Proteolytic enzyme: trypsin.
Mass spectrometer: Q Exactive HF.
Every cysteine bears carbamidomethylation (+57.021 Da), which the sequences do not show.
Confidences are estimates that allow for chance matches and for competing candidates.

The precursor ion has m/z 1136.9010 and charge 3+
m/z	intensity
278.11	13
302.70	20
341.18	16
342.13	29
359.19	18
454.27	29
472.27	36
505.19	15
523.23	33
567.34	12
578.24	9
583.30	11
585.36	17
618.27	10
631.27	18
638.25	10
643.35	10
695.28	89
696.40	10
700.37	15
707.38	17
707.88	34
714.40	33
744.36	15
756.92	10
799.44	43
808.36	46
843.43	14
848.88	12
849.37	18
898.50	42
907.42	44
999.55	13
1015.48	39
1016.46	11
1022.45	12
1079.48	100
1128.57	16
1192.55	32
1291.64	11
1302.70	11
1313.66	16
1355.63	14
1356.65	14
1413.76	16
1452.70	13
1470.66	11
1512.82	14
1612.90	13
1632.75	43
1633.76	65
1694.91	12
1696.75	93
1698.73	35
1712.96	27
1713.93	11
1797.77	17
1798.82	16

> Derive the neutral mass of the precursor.
Subtract 1.00728 from the m/z and multiply the result by 3: 3407.681 Da.

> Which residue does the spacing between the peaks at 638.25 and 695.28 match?
That is a gap of 57.03, so it matches glycine (G) (residue mass 57.02).

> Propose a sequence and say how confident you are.
SGITLLEPVM(+15.99)KVEVVTPEDYLGDVIGDM(+15.99)NSR - firm

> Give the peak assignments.
523.23 y4; 638.25 y5; 695.28 y6; 808.36 y7; 907.42 y8; 1022.45 y9; 1079.48 y10; 1192.55 y11; 1355.63 y12; 1470.66 y13; 1696.75 y15; 848.88 y15(2+); 1797.77 y16; 359.19 b4; 585.36 b6; 714.40 b7; 1413.76 b13; 707.38 b13(2+); 1512.82 b14; 756.92 b14(2+); 1712.96 b16; 744.36 y7-64; 843.43 y8-64; 1015.48 y10-64; 1632.75 y15-64; 341.18 b4-18; 454.27 b5-18; 567.34 b6-18; 696.40 b7-18; 1694.91 b16-18; 342.13 internal PED; 505.19 internal PEDY; 618.27 internal PEDYL; 700.37 internal PVM(+15.99)KVE; 1633.76 y15-64+i